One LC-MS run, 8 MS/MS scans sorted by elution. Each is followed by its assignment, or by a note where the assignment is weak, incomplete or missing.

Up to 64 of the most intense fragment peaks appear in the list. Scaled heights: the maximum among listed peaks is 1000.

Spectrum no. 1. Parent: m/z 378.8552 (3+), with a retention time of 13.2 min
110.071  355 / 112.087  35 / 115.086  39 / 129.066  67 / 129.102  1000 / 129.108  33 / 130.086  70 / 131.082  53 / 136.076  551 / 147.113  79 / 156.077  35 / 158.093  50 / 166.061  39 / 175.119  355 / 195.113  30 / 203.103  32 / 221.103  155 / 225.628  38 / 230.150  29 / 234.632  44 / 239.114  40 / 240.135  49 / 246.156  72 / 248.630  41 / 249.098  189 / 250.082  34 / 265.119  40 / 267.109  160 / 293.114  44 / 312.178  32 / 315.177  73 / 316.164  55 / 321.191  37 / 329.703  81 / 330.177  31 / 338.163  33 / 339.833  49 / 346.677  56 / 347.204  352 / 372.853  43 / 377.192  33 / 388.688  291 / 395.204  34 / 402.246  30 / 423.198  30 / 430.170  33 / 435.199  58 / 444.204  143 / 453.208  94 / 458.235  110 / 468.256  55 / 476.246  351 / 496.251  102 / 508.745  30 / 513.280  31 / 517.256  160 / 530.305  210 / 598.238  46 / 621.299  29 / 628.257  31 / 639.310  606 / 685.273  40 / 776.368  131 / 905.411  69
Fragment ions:
175.119	y1
246.156	y2
347.204	y3
476.246	y4
639.310	y5
776.368	y6
388.688	y6++
905.411	y7
453.208	y7++
517.256	y8++
230.150	b2
496.251	b4
248.630	b4++
158.093	y1-NH3
330.177	y3-NH3
458.235	y4-H2O
621.299	y5-H2O
444.204	y7-H2O++
508.745	y8-NH3++
468.256	a4
372.853	precursor-H2O+++
239.114	internal EH-CO
249.098	internal EH-H2O
265.119	internal YE-CO
267.109	internal EH
293.114	internal YE
377.192	internal KEH-H2O
395.204	internal KEH
430.170	internal EHY
110.071	immonium H
112.087	immonium R-NH3
136.076	immonium Y
Matches:
1. TKEHYETAR, 99%
Precursor mass error: -2.4 ppm
Protein match: (rape) hypothetical protein (DARMORV10_C03P48910.1, A0A816I6M6)

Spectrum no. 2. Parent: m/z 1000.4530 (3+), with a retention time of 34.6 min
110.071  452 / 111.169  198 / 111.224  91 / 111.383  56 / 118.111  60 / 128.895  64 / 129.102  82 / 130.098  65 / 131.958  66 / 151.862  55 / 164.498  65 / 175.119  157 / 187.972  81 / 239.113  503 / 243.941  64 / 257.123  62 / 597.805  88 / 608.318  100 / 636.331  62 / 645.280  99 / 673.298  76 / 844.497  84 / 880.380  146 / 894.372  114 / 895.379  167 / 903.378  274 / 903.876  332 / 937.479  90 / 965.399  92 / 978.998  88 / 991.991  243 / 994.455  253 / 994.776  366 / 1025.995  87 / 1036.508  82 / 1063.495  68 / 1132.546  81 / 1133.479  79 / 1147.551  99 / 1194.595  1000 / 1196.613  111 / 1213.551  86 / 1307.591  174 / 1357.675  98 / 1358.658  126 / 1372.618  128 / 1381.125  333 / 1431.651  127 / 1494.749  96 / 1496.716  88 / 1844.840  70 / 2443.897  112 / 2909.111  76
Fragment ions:
175.119	y1
636.331	y6
1194.595	y12
597.805	y12++
1357.675	y13
1213.551	y22++
1307.591	y24++
1381.125	y25++
1431.651	y26++
239.113	b2
645.280	b6
903.378	b15++
1372.618	y25-NH3++
894.372	b15-H2O++
994.455	precursor-H2O+++
994.776	precursor-NH3+++
110.071	immonium H
903.876	b15++ isotope
Matches:
1. HTFGMATEEEDKEHYPGTTTTTTGTTR, 90%
Precursor mass error: +4.0 ppm

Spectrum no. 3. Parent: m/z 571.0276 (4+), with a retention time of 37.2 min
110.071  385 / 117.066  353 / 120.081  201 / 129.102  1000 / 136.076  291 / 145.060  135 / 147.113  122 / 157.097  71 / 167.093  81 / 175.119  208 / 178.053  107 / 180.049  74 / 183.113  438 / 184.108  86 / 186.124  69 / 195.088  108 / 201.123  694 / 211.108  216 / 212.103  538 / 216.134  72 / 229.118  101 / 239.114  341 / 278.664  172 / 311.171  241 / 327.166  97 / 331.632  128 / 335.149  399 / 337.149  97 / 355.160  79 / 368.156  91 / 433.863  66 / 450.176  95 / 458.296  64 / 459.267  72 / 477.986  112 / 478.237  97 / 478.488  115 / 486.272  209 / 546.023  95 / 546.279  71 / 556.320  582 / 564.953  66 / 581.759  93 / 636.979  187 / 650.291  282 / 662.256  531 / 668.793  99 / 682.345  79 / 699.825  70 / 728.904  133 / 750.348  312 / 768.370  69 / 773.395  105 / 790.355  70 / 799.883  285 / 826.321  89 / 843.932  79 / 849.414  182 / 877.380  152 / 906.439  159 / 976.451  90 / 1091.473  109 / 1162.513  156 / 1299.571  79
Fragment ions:
175.119	y1
335.149	y2
450.176	y3
662.256	y5
331.632	y5++
790.355	y6
877.380	y7
976.451	y8
1091.473	y9
1162.513	y10
581.759	y10++
1299.571	y11
650.291	y11++
433.863	y11+++
699.825	y12++
750.348	y13++
799.883	y14++
849.414	y15++
906.439	y16++
636.979	y17+++
229.118	b2
211.108	b2-H2O
355.160	b4-H2O
201.123	a2
117.066	internal GS-CO
129.102	internal VG-CO
145.060	internal GS
157.097	internal VG
184.108	internal PN-CO
212.103	internal PN
216.134	internal SK
311.171	internal PNV
110.071	immonium H
Matches:
1. EVGSPNVVTVHADVSKPDDC(cam)R, 99%
Precursor mass error: +0.4 ppm

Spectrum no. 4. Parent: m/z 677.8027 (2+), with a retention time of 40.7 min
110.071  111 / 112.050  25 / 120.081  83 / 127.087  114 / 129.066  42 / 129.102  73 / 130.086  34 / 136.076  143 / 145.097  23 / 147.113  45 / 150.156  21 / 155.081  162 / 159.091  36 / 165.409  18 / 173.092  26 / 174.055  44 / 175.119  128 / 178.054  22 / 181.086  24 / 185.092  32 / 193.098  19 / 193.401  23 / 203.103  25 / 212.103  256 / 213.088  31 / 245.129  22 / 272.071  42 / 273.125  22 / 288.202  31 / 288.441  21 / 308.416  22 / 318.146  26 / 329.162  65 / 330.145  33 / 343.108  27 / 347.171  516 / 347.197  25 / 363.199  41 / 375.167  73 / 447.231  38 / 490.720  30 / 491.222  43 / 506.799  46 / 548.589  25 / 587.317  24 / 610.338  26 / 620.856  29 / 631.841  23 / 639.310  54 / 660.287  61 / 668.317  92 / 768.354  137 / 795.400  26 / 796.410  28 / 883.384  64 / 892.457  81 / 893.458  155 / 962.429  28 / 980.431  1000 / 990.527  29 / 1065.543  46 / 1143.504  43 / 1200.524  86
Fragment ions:
175.119	y1
363.199	y3
639.310	y5
768.354	y6
883.384	y7
980.431	y8
490.720	y8++
1143.504	y9
1200.524	y10
155.081	b2
212.103	b3
375.167	b4
962.429	y8-H2O
127.087	a2
347.171	a4
185.092	internal PD-CO
213.088	internal PD
318.146	internal PGY
120.081	immonium F
136.076	immonium Y
Matches:
1. GPGYPDEFESTR, 99%
Precursor mass error: +5.3 ppm

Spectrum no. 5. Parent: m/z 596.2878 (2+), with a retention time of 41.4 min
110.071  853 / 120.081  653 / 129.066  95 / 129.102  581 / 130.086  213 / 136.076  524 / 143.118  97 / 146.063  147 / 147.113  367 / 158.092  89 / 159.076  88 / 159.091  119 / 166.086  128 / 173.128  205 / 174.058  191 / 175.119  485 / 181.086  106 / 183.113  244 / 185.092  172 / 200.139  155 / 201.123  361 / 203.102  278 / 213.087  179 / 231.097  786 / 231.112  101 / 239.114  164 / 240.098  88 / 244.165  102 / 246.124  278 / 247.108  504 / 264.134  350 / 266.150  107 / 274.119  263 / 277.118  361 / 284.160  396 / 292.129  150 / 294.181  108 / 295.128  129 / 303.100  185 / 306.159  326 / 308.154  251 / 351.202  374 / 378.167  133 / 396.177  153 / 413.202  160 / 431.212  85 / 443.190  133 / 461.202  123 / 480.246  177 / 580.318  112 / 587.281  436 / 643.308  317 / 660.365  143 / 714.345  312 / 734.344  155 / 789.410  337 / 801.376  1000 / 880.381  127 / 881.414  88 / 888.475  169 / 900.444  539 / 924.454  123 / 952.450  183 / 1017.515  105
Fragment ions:
147.113	y1
294.181	y2
351.202	y3
480.246	y4
643.308	y5
714.345	y6
801.376	y7
900.444	y8
292.129	b2
129.102	y1-H2O
130.086	y1-NH3
274.119	b2-H2O
461.202	b4-NH3
880.381	b8-H2O
264.134	a2
587.281	precursor-H2O++
120.081	immonium F
136.076	immonium Y
Matches:
1. QYVSAYEGFK, 99%
Precursor mass error: +0.2 ppm

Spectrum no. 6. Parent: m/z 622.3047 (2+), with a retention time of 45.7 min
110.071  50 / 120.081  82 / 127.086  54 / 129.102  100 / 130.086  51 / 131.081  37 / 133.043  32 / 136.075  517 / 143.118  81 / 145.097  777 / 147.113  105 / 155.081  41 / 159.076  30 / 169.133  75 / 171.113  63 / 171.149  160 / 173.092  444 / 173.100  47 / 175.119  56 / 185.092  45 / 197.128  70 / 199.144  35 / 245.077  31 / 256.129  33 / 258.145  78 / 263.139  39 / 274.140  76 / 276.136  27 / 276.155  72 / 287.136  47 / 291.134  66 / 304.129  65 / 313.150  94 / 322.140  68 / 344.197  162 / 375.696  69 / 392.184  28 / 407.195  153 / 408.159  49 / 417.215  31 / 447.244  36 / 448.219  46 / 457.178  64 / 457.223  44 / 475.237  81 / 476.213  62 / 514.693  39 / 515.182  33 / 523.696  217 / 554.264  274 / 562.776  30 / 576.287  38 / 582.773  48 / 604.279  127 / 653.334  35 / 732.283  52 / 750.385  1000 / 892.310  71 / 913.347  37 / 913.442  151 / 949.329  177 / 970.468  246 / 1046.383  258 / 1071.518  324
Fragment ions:
147.113	y1
276.155	y2
407.195	y3
554.264	y4
653.334	y5
750.385	y6
375.696	y6++
913.442	y7
457.223	y7++
970.468	y8
1071.518	y9
173.092	b2
274.140	b3
129.102	y1-H2O
130.086	y1-NH3
258.145	y2-H2O
448.219	y7-H2O++
562.776	y10-H2O++
155.081	b2-H2O
256.129	b3-H2O
313.150	b4-H2O
476.213	b5-H2O
145.097	a2
131.081	internal TG-CO
159.076	internal TG
169.133	internal PV-CO
197.128	internal PV
304.129	internal TGY-H2O
322.140	internal TGY
344.197	internal PVF
408.159	internal FME
417.215	internal GYPV
475.237	internal PVFM
604.279	internal PVFME
120.081	immonium F
136.075	immonium Y
Matches:
1. TATGYPVFMEK, 99%
Precursor mass error: -0.5 ppm

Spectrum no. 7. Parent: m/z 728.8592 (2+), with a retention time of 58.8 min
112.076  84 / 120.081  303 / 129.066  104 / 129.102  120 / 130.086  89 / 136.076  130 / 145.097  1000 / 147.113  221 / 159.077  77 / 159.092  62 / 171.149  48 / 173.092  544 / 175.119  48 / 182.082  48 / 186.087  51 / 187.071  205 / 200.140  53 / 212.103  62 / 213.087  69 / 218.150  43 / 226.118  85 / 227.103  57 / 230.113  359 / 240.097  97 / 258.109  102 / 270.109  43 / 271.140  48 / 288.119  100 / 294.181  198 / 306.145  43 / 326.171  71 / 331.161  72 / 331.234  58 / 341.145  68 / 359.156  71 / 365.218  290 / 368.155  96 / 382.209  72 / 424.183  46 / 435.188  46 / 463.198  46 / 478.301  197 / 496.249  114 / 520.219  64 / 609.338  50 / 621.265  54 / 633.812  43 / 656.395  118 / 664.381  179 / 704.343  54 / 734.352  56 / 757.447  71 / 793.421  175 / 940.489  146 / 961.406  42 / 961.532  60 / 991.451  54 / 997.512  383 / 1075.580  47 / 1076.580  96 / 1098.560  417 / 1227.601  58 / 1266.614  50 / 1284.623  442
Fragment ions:
147.113	y1
294.181	y2
365.218	y3
478.301	y4
664.381	y5
793.421	y6
940.489	y7
997.512	y8
1098.560	y9
1227.601	y10
1284.623	y11
173.092	b2
230.113	b3
359.156	b4
129.102	y1-H2O
130.086	y1-NH3
1266.614	y11-H2O
633.812	y11-H2O++
212.103	b3-H2O
341.145	b4-H2O
961.406	b9-H2O
145.097	a2
331.161	a4
129.066	internal AG
159.077	internal TG
187.071	internal GE
240.097	internal AGE-H2O
258.109	internal AGE
270.109	internal GET-H2O
288.119	internal GET
306.145	internal TGF
435.188	internal ETGF
463.198	internal FEW
520.219	internal GFEW
120.081	immonium F
159.092	immonium W
Matches:
1. TAGETGFEWIAFK, 99%
Precursor mass error: +0.3 ppm

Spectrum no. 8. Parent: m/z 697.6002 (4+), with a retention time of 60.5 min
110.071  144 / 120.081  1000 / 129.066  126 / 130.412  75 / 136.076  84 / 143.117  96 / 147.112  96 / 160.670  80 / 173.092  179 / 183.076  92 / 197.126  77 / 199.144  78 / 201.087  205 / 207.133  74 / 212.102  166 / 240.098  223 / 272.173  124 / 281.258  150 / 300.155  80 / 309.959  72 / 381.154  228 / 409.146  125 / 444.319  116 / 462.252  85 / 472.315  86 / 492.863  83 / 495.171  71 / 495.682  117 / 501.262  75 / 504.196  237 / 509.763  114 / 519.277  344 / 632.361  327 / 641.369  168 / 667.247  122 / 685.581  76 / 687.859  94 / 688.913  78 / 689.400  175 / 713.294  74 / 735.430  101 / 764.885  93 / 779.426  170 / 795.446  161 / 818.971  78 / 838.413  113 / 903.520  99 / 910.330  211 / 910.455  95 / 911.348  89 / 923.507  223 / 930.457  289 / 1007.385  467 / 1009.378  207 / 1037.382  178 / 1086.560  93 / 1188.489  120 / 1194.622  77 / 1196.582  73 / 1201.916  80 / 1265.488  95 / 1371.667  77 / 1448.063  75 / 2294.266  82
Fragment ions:
147.112	y1
462.252	y4
519.277	y5
632.361	y6
779.426	y7
1371.667	y12
201.087	b2
300.155	b3
501.262	y5-H2O
183.076	b2-H2O
930.457	b17-H2O++
173.092	a2
110.071	immonium H
120.081	immonium F
136.076	immonium Y
Matches:
1. EAVAEYVAHPIHVEFANMFLGSLDK, 65%
2. EAVAEYVAHPLHVEFANMFLGSLDK, 25%
These differ only by I and L, which have the same mass.

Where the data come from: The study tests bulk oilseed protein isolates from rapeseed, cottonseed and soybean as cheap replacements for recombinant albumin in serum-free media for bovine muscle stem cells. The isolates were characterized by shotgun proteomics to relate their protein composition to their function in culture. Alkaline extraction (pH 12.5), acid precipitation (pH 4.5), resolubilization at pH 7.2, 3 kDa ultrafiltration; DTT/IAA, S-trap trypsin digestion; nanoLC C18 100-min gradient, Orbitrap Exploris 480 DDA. The peptides come from proteins digested with trypsin. MS instrument: Orbitrap Exploris 480 | fragmentation: HCD.